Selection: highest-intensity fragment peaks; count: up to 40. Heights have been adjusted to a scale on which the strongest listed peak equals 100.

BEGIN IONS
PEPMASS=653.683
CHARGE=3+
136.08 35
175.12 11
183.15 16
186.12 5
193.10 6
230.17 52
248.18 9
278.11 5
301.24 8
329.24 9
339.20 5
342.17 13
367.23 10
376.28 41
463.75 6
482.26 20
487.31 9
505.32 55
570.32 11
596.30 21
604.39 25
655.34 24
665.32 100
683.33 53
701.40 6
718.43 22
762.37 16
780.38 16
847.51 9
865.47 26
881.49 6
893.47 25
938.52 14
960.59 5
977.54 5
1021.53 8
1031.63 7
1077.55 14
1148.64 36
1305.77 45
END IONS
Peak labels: 136.08 [imm. Y] | 230.17 [tag ion] | 278.11 [YN internal] | 339.20 [PIQ internal] | 342.17 [b5++] | 367.23 [b1] | 376.28 [y1] | 482.26 [b2] | 487.31 [y2-H2O] | 505.32 [y2] | 596.30 [b4] | 604.39 [y3] | 655.34 [a5] | 665.32 [b5-H2O] | 683.33 [b5] | 701.40 [y4-NH3] | 718.43 [y4] | 762.37 [b6-H2O] | 780.38 [b6] | 865.47 [a7] | 881.49 [y5] | 893.47 [b7] | 938.52 [y6] | 1021.53 [b8]
Ranked matches:
1) [+229.1629]-HDGGSPIQGYNVEK[+229.1629]: confident, 99%
Modified residues: a TMT 6/10/11-plex tag on the N-terminus and a TMT 6/10/11-plex tag on K14
Formula: C80[13C]8H137N21[15N]2O27
Calculated monoisotopic mass: 1958.0263 Da
Explained intensity: 75%
Bonds covered: 12 of 13
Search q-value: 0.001
Order not shown by the fragments: none

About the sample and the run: The sample: organism: Eulimnogammarus cyaneus; material: whole body; mixed conditions: heat shock (24.6 °C, 24 h), control 6 °C before and after exposition, pooled reference. Peptides were generated by digestion with trypsin. The spectra were recorded on Q Exactive. Processing: isotope clusters collapsed and converted to charge 1; other peaks left as measured.